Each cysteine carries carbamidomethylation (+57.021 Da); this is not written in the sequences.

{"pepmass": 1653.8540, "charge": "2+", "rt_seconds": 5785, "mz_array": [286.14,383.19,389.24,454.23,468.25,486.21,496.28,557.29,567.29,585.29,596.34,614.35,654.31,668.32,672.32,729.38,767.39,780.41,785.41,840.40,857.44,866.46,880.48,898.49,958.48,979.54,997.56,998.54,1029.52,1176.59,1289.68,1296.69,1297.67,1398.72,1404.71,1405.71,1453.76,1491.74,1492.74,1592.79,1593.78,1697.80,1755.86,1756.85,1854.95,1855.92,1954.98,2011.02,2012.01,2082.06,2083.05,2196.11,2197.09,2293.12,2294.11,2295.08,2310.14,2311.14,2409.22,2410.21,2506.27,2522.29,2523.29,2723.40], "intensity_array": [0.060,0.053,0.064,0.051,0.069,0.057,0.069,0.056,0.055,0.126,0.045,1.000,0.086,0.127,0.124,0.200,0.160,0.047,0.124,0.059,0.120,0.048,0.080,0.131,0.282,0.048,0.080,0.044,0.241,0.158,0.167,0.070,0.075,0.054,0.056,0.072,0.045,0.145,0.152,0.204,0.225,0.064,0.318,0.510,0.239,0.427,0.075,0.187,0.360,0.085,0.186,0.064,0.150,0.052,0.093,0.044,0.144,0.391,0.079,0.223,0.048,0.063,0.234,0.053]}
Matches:
#1 AEIGDVSILVNNAGVVYTSDLFATQDPQIEK, probability 99%
Molecular formula: C146H232N36O51
Theoretical neutral mass: 3305.6667 Da
Share of listed intensity explained: 79%
Bonds covered: 22 of 30
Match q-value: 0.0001
Labelled peaks:
ion	m/z
IGD internal	286.14
y3+	389.24
DPQI internal	454.23
PQIE internal	468.25
b5+	486.21
a6+	557.29
b6-H2O+	567.29
b6+	585.29
y5-H2O+	596.34
y5+	614.35
b7-H2O+	654.31
b7+	672.32
y6+	729.38
b8-H2O+	767.39
b8+	785.41
y7-NH3+	840.40
y7+	857.44
b9-H2O+	880.48
b9+	898.49
y8+	958.48
b10-H2O+	979.54
b10+	997.56
y9+	1029.52
y10+	1176.59
y11+	1289.68
b13+	1296.69
y12+	1404.71
y12+ 13C	1405.71
y13+	1491.74
y13+ 13C	1492.74
y14+	1592.79
y14+ 13C	1593.78
y15+	1755.86
y15+ 13C	1756.85
y16+	1854.95
y18+	2011.02
y18+ 13C	2012.01
y19+	2082.06
y19+ 13C	2083.05
y20+	2196.11
y21-NH3+	2293.12
y21+	2310.14
y21+ 13C	2311.14
y22+	2409.22
y23+	2522.29

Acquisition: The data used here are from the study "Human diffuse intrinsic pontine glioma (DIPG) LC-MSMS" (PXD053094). Sample organism: Homo sapiens. Sample conditions: material: anti-Flag immunoprecipitate from whole-cell lysate; extract: Flag affinity pull-down, SDS-PAGE gel bands. The proteins underwent trypsin digestion. Instrument and fragmentation method: Q Exactive HF, HCD.